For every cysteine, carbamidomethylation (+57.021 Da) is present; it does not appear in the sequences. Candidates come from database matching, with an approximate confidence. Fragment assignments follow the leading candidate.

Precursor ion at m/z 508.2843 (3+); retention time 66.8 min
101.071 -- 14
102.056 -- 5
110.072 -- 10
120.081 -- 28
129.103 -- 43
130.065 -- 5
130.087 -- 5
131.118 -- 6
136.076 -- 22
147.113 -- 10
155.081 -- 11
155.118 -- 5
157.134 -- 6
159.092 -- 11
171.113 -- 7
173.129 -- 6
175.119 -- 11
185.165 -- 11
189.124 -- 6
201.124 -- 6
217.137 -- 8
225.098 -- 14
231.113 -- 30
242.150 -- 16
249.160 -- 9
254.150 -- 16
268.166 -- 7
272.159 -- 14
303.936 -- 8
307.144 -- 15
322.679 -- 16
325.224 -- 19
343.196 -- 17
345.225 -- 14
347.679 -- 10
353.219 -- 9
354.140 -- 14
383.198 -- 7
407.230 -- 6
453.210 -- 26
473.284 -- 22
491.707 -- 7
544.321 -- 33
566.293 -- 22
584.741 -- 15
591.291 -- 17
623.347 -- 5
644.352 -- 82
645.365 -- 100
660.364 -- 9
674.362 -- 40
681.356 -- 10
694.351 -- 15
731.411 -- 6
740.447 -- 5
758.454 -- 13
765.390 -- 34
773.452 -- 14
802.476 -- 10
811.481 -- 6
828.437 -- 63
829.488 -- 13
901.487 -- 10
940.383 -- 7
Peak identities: {"175.12": "y1 +R", "345.23": "y3 +GI", "473.28": "y4 +Q", "544.32": "y5 +A", "645.37": "y6 +T", "758.45": "y7 +L", "829.49": "y8 +A", "225.10": "b2 +SH", "354.14": "b3 +E", "453.21": "b4 +V", "566.29": "b5 +I", "694.35": "b6 +Q", "347.68": "b6^2", "765.39": "b7 +A", "383.20": "b7^2", "740.45": "y7-H2O", "811.48": "y8-H2O", "101.07": "Q immonium", "102.06": "E immonium", "110.07": "H immonium"}
Possible peptides:
1. SHEVIQALTAQGIR 99%
Monoisotopic mass: 1521.8263 Da; Bond coverage: 11 of 13; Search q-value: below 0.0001; From protein: N-acetylglucosamine-6-phosphate deacetylase (Amdhd2, Q8JZV7); Taxon: Mus musculus

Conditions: Species: Mus musculus. Recorded for this sample: genotype: wild type; health: healthy. The protease here was trypsin. MS instrument: Q Exactive HF-X | fragmentation: HCD.